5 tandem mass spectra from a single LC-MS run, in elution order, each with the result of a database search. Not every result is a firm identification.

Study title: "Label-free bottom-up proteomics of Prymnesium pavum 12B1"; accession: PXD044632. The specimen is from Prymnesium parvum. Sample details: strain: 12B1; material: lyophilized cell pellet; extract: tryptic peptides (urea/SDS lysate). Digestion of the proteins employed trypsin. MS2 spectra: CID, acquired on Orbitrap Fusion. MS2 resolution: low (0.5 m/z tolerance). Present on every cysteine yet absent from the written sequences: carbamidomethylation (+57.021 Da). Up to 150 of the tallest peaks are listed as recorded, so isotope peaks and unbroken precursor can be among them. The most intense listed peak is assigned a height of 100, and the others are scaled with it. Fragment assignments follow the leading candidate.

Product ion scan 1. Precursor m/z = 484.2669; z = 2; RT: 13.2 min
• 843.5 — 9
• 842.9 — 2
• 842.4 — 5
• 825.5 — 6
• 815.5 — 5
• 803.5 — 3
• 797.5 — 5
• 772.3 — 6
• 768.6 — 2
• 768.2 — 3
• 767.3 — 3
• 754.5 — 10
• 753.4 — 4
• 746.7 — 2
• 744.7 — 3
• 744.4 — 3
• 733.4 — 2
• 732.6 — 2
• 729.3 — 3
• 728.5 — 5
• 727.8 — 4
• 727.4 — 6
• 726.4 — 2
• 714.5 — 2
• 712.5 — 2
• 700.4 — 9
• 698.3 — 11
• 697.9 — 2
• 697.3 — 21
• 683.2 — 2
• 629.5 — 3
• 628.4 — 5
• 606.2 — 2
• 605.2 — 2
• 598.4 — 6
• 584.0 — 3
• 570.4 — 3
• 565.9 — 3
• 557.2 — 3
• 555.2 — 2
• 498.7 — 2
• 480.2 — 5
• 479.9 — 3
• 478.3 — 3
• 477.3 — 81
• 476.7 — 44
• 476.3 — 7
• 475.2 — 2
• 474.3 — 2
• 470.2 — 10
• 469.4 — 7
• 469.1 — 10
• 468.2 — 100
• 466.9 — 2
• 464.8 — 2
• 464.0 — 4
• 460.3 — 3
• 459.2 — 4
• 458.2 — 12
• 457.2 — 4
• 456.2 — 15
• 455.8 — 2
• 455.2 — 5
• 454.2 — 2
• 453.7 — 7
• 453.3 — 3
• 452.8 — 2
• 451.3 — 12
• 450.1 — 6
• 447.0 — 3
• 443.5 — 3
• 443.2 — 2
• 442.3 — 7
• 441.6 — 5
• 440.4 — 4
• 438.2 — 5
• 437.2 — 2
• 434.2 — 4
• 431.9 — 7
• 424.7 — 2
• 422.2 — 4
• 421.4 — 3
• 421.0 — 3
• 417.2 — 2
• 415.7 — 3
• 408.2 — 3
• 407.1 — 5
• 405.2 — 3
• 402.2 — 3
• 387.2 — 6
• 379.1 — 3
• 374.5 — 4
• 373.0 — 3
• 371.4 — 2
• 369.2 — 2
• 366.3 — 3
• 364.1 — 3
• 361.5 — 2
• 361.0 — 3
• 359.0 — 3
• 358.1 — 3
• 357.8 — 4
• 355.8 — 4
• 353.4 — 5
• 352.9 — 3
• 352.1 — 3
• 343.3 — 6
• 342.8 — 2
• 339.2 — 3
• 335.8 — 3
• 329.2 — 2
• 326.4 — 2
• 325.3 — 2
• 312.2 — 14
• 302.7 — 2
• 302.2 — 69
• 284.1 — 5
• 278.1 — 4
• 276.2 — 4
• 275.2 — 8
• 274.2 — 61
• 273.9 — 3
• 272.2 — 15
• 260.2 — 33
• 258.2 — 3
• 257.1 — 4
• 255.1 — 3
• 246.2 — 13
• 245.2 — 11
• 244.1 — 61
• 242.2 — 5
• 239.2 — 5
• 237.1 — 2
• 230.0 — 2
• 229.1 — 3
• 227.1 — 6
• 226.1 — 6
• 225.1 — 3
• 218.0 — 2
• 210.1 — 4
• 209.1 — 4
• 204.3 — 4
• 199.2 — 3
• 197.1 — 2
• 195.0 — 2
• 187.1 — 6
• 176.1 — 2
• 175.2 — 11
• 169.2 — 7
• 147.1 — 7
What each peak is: no ion series assigned
Best hit: no reliable match

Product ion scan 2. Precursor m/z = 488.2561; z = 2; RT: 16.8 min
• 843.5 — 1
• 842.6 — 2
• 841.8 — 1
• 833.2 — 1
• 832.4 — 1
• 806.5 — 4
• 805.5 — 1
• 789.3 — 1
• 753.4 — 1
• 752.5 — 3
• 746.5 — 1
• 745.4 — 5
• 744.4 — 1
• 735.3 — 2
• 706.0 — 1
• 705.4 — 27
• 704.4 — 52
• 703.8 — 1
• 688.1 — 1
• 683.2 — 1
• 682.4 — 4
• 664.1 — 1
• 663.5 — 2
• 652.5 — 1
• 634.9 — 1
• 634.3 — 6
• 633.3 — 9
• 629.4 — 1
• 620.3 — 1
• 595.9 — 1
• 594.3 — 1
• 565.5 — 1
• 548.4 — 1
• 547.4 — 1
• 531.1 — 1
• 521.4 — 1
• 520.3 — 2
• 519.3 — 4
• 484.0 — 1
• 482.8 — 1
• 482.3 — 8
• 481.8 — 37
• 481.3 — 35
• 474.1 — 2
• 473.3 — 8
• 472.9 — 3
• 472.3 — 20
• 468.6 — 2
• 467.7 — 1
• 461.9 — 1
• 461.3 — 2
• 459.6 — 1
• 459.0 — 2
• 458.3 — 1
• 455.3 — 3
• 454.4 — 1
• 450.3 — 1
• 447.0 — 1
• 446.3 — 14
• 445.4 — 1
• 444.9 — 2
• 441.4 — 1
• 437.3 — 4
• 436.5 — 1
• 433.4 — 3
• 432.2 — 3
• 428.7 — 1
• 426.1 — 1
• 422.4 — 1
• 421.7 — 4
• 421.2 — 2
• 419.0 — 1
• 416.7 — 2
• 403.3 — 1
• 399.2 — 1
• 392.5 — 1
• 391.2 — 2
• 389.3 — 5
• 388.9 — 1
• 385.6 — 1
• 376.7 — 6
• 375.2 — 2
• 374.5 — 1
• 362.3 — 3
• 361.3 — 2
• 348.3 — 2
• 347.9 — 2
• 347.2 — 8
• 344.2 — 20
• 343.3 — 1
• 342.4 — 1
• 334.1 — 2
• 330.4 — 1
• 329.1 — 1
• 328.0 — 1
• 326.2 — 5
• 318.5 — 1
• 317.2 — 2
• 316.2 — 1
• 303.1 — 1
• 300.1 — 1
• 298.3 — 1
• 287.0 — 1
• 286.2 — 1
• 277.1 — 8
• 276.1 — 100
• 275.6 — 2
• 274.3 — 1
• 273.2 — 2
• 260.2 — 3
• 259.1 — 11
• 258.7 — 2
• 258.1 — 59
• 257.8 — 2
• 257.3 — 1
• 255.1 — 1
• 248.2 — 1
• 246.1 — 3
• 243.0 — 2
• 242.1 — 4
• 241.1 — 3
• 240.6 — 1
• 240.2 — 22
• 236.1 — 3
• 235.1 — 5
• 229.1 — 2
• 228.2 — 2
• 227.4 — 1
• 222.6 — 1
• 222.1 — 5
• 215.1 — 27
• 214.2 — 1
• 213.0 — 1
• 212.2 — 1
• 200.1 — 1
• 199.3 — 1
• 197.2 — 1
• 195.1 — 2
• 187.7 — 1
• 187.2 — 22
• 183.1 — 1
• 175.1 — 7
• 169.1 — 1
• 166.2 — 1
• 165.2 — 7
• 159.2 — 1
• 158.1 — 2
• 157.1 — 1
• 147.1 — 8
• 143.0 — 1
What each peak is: no ion series assigned
Best hit: no peptide assigned

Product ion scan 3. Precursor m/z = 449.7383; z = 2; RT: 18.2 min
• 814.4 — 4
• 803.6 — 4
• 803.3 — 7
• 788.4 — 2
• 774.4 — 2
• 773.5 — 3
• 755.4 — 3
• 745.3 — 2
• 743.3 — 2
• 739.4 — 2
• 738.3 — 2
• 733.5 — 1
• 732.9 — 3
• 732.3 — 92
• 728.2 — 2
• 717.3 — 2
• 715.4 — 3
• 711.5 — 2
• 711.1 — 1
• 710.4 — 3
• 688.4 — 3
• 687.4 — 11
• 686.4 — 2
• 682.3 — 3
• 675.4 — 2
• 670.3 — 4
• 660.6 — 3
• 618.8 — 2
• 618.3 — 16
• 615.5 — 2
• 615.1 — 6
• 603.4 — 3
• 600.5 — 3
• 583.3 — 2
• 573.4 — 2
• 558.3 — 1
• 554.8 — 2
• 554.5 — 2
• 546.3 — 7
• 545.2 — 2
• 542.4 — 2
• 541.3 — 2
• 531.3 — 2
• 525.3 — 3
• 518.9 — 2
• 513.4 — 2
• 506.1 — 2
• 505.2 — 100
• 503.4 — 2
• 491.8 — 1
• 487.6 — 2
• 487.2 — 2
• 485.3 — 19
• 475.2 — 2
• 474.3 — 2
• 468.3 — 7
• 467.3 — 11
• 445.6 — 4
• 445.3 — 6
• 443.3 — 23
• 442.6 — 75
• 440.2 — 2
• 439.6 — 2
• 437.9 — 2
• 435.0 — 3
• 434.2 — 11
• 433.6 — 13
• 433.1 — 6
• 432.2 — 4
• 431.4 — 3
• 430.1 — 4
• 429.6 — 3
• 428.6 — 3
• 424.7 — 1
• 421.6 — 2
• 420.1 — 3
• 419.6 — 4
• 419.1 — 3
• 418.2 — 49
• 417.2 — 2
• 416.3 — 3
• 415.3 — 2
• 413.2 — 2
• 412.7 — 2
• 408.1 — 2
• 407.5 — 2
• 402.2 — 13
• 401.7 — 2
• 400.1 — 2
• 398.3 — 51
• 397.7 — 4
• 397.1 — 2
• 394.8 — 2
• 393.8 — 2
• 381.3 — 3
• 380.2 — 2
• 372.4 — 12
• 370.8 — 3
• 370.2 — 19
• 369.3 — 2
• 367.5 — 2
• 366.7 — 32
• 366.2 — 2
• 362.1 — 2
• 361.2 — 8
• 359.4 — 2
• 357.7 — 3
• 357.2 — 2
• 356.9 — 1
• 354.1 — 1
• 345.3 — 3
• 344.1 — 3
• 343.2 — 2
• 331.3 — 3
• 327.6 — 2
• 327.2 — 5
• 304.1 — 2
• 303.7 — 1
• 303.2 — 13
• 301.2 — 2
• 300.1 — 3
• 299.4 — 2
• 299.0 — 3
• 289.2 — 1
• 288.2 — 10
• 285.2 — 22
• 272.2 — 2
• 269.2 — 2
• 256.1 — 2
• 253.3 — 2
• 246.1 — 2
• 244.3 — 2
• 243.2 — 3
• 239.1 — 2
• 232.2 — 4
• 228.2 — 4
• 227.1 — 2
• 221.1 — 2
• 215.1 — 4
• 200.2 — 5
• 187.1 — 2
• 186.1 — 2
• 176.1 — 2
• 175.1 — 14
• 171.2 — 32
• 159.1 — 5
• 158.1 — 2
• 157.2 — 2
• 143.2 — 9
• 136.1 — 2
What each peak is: no ion series assigned
Best hit: no confident match

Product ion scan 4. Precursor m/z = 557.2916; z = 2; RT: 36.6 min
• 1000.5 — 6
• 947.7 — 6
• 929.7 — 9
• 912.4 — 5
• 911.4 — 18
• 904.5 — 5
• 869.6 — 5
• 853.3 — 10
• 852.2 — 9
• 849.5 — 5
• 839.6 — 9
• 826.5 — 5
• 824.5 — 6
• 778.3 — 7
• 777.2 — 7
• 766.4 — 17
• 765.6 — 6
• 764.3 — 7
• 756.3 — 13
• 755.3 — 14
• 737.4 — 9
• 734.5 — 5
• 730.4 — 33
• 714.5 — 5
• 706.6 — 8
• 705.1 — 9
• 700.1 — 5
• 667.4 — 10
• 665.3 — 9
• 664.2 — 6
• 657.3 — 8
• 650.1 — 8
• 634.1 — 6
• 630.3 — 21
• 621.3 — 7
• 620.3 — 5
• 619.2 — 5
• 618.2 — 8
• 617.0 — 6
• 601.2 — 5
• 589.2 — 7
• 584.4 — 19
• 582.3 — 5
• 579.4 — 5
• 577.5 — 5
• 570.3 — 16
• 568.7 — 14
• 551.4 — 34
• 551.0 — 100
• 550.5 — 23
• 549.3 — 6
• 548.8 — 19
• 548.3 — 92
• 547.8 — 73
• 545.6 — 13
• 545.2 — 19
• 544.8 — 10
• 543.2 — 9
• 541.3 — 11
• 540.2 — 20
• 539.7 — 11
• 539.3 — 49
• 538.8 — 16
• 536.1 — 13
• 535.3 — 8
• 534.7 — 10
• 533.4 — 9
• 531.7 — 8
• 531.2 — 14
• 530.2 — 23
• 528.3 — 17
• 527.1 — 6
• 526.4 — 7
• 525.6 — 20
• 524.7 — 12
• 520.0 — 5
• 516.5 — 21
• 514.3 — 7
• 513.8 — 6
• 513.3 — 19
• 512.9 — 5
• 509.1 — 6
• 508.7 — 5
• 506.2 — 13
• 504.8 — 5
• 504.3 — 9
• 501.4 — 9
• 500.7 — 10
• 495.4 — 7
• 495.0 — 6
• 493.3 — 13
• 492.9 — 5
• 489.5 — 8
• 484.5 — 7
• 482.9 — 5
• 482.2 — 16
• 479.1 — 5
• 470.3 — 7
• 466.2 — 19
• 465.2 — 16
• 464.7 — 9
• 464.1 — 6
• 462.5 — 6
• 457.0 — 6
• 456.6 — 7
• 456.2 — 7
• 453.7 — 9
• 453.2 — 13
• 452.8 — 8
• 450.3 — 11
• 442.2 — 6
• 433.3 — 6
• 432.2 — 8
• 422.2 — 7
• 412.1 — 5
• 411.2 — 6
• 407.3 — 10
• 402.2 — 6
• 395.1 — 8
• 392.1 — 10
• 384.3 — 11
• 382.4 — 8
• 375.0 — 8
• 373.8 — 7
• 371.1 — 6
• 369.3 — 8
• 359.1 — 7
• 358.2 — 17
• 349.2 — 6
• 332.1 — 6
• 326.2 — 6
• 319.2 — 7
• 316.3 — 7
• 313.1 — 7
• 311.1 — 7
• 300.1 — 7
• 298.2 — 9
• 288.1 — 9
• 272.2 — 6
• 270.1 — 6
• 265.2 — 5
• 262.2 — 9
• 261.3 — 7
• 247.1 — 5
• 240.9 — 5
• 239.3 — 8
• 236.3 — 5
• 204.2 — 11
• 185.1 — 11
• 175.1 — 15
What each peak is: no ion series assigned
Best hit: unidentified

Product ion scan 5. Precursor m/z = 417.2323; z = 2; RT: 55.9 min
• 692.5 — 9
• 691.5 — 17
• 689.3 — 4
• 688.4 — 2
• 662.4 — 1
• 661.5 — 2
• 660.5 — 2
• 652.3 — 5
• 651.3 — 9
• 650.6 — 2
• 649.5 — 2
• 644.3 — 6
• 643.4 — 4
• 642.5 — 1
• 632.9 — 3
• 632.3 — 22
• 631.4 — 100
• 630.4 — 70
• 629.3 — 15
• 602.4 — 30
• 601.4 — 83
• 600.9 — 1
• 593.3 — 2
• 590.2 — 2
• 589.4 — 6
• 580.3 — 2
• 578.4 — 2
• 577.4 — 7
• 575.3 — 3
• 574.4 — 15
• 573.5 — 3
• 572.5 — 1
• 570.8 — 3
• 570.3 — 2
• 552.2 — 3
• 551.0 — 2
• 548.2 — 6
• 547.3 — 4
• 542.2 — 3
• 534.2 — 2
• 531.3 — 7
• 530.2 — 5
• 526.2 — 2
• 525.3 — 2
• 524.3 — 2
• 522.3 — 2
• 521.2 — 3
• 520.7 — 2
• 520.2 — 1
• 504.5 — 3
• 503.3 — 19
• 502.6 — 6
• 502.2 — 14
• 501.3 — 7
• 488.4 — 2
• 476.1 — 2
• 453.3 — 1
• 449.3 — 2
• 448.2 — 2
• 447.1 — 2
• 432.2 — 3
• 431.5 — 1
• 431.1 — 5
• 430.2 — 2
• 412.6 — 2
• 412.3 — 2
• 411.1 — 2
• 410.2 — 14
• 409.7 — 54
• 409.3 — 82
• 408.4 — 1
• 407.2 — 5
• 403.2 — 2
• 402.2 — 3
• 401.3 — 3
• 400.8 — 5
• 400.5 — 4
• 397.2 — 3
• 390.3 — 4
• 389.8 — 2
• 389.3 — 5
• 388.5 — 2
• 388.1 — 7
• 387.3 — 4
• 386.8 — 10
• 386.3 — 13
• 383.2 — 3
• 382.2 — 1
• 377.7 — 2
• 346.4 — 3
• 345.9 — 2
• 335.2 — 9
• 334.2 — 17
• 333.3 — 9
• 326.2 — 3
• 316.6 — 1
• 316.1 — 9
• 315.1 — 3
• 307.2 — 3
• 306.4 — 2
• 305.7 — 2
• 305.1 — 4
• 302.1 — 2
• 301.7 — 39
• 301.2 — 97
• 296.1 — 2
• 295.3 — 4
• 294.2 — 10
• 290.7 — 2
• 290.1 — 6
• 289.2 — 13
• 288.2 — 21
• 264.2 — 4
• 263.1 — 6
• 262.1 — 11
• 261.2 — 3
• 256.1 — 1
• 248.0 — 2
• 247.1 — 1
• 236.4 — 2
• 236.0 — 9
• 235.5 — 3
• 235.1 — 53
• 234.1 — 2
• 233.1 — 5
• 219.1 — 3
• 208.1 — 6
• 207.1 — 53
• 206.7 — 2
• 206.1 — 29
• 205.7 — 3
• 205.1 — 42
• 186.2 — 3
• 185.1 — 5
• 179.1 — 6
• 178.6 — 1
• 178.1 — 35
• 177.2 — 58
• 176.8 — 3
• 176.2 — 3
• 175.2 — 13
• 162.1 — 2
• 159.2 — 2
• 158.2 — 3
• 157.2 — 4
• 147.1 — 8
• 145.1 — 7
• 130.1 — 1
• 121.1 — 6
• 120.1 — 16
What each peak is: no ion series assigned
Best hit: no reliable match